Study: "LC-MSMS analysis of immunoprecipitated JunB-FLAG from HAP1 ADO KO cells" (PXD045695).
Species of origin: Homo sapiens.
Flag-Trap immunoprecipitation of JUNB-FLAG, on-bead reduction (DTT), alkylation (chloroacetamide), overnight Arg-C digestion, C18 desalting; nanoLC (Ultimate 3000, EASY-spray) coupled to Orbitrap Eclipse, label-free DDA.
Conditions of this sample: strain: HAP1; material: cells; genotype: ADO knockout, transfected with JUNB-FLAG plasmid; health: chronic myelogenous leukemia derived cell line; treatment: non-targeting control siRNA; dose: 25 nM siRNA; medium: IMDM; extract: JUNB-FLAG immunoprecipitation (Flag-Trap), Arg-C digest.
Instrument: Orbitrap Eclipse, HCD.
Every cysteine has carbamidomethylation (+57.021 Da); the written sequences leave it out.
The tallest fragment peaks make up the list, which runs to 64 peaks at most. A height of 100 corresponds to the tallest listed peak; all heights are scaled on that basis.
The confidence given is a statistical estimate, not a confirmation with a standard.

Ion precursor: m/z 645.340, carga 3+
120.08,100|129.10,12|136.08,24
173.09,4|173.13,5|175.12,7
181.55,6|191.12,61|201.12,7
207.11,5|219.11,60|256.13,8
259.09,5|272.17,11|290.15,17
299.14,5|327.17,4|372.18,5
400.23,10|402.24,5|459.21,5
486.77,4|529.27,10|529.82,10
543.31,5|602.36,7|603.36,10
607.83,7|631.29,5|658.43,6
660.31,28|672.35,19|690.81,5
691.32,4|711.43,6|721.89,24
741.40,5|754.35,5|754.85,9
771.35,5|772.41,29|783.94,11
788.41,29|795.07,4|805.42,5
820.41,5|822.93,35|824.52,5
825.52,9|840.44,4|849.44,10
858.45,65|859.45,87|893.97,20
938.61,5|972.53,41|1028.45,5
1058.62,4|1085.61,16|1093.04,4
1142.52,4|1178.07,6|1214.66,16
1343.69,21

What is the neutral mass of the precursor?
1932.998 Da, found by subtracting 1.00728 from the m/z and multiplying the difference by 3.

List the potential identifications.
FAATTVEEILAKMEQPR [99%]

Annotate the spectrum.
y1: 175.12
y2: 272.17
y3: 400.23
y4: 529.27
y5: 660.31
y6: 788.41
y7: 859.45
y8: 972.53
y8^2: 486.77
y9: 1085.61
y9^2: 543.31
y10: 1214.66
y10^2: 607.83
y11: 1343.69
y11^2: 672.35
y12^2: 721.89
y13^2: 772.41
y14^2: 822.93
y15^2: 858.45
y16^2: 893.97
b2: 219.11
b3: 290.15
y15-H2O^2: 849.44
a2: 191.12
AT internal: 173.09
TV-CO internal: 173.13
TV internal: 201.12
EE internal: 259.09
EEI internal: 372.18
TVEE internal: 459.21
immonium F: 120.08

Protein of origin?
182 kDa tankyrase-1-binding protein (TNKS1BP1, Q9C0C2), residues 156 to 172.

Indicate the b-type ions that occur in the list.
b2 and b3.

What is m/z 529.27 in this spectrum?
m/z 529.27 corresponds to y4, i.e. the last 4 residues (EQPR), charge 1+.

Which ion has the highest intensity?
The ion immonium F gives the peak at m/z 120.08; it corresponds to the immonium ion of phenylalanine.